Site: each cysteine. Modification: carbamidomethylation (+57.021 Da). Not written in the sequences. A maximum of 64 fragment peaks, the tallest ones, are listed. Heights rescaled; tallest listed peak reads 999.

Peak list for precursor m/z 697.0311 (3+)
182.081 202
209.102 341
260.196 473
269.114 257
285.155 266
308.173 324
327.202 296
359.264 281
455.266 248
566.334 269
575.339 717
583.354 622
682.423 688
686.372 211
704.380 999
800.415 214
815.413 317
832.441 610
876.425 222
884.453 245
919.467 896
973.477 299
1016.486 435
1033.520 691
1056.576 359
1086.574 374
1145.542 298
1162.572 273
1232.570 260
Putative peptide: VKAVNAVGTSENSQESEVIK - high, 99%
Mods: none; Monoisotopic mass: 2088.0699 Da; Mass error: +0.8 ppm; Matched intensity: 76%; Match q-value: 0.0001; Precursor neutral mass: 2088.071 Da
Identified fragments: y(2) 260.196; y(3) 359.264; y(5) 575.339; y(6) 704.380; y(7) 832.441; y(8) 919.467; y(9) 1033.520; y(10) 1162.572; b(6) 583.354; b(7) 682.423; b(11) 1056.576; y(6)-H2O 686.372; y(7)-NH3 815.413; y(9)-NH3 1016.486; y(10)-NH3 1145.542; y(11)-NH3 1232.570; b(6)-NH3 566.334; b(10)-H2O^2 455.266; internal-AVN 285.155

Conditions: Organism: Mus musculus. Recorded for this sample: material: tibialis anterior muscle (pooled); extract: diGly (K-ε-GG) ubiquitin remnant peptide enrichment. Digestion was done with trypsin. MS2 spectra: HCD, acquired on Orbitrap Fusion Lumos.